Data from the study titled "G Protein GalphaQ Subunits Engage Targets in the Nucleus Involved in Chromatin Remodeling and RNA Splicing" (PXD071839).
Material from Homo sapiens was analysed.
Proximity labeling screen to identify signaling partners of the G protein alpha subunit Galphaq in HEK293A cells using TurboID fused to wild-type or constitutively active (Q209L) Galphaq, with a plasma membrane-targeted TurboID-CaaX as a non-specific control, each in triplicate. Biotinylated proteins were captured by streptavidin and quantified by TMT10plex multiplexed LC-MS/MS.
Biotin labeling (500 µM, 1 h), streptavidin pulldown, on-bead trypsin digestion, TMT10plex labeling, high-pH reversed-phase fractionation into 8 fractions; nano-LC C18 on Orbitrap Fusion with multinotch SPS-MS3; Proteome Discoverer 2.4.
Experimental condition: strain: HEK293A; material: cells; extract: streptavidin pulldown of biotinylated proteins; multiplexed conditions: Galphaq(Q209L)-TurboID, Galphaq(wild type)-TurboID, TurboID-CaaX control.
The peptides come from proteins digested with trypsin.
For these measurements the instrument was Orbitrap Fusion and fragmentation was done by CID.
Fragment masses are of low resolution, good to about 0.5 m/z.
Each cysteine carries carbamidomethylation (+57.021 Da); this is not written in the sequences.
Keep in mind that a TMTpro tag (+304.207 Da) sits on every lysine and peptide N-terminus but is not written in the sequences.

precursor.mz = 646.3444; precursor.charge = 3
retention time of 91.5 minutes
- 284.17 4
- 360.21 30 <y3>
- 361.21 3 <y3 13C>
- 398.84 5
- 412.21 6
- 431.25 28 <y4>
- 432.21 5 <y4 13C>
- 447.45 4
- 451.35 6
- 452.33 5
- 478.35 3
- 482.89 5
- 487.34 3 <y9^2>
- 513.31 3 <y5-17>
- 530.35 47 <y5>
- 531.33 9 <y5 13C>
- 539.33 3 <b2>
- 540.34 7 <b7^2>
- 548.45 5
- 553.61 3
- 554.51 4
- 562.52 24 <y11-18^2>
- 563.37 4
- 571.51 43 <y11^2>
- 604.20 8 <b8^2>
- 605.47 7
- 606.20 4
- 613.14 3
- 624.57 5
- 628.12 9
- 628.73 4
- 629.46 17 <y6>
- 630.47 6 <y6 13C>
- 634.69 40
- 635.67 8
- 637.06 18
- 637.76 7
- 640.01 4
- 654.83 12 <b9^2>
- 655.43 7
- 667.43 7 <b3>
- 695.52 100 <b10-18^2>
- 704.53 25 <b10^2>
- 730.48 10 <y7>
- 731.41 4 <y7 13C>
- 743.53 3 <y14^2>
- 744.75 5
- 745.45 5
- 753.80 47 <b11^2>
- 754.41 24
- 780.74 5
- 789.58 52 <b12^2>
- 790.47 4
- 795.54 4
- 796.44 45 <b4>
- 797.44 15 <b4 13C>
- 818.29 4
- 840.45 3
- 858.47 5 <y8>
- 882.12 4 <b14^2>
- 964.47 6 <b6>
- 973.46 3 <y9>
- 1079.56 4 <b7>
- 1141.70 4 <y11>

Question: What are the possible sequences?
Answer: FSQEPADQTVVAGQR
Assignment confidence: almost certain, 99%

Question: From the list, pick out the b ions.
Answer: b2, b3, b4, b6, b7, b8, b9, b10, b11, b12 and b14.